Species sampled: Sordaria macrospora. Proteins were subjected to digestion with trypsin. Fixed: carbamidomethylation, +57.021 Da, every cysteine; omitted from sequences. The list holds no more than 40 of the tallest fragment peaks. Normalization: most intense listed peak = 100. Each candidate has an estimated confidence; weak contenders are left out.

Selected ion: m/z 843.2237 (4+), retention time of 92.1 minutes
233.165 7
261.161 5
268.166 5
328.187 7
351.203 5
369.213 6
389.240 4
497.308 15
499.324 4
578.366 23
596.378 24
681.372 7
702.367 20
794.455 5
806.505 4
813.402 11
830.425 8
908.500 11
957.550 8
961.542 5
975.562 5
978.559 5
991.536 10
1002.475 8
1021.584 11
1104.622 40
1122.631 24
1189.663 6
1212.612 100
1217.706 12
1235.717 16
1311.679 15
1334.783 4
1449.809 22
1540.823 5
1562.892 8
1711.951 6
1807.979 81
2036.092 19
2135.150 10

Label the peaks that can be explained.
389.240	y3
702.367	y6
830.425	y7
1002.475	y9
1212.612	y11
1311.679	y12
1540.823	y14
1807.979	y17
2036.092	y19
2135.150	y20
261.161	b2
681.372	b6
794.455	b7
908.500	b8
1021.584	b9
1122.631	b10
1235.717	b11
1334.783	b12
1449.809	b13
1562.892	b14
813.402	y7-NH3
1104.622	b10-H2O
1217.706	b11-H2O
957.550	b18-NH3++
233.165	a2
268.166	LPG internal
328.187	LVD internal
369.213	PGLT internal
497.308	PGLTK internal
596.378	PGLTKV internal

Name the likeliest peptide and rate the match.
- IFSPHVLNLTLVDLPGLTKVPIGDQPTDIEK, probability 0.99

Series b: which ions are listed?
b2, b6, b7, b8, b9, b10, b11, b12, b13 and b14.

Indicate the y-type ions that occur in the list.
y3, y6, y7, y9, y11, y12, y14, y17, y19 and y20.

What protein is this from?
dynamin GTPase (SMACR_08468, A0A8S8ZH50), residues 144 to 174.